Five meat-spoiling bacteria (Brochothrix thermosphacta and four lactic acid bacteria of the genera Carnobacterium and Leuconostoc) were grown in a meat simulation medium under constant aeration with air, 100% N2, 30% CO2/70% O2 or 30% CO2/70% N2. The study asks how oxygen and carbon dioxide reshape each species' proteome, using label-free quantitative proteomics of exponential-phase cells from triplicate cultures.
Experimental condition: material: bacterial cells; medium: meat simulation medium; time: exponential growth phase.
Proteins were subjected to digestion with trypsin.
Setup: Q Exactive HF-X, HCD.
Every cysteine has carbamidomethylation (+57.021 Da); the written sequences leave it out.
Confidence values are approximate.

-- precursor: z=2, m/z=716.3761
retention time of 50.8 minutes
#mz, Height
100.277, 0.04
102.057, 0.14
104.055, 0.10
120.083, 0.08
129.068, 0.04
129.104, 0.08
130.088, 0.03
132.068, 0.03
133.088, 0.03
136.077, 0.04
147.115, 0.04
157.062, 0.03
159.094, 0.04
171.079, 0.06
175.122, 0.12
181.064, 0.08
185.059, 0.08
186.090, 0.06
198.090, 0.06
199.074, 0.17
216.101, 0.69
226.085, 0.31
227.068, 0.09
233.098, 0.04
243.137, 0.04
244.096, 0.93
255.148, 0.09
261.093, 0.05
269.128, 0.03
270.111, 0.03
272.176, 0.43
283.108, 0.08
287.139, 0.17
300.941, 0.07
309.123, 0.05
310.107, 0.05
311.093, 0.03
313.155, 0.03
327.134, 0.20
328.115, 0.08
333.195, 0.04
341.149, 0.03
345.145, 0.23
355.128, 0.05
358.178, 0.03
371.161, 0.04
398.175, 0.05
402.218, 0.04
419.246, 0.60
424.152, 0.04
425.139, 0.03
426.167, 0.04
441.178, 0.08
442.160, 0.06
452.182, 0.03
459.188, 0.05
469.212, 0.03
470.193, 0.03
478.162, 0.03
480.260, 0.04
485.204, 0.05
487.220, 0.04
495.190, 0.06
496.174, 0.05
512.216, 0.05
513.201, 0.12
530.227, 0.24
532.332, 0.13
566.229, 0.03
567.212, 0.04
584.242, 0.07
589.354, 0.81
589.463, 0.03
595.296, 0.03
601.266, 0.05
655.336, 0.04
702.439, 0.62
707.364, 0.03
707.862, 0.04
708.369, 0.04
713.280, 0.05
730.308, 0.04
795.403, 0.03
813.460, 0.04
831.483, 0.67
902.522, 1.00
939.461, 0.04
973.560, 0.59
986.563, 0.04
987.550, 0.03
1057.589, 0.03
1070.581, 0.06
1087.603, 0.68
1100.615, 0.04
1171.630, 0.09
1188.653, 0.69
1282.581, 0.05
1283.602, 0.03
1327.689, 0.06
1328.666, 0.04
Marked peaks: 102.057 immonium E, 120.083 immonium F, 175.122 y1, 186.090 internal NA, 216.101 a2, 226.085 b2-H2O, 227.068 b2-NH3, 243.137 internal EL, 244.096 b2, 255.148 y2-NH3, 269.128 internal TNA-H2O, 272.176 y2, 287.139 internal TNA, 327.134 b3-H2O, 328.115 b3-NH3, 345.145 b3, 358.178 internal TNAA, 402.218 y3-NH3, 419.246 y3, 441.178 b4-H2O, 442.160 b4-NH3, 459.188 b4, 512.216 b5-H2O, 513.201 b5-NH3, 530.227 b5, 532.332 y4, 584.242 b6-NH3, 589.354 y5, 601.266 b6, 702.439 y6, 707.364 precursor-H2O++, 707.862 precursor-NH3++, 708.369 precursor-NH3++ isotope, 713.280 b7-NH3, 730.308 b7, 831.483 y7, 902.522 y8, 973.560 y9, 1070.581 y10-NH3, 1087.603 y10, 1171.630 y11-NH3, 1188.653 y11
Assignment: NETNAAELGIFPR - 0.99
Modifications: none
Elemental formula: C62H98N18O21
Calculated mass: 1430.7154 Da
Share of listed intensity explained: 80%
Cleavages seen: 11 of 12
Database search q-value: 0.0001
Taxon: Brochothrix thermosphacta
Measured neutral mass: 1430.738 Da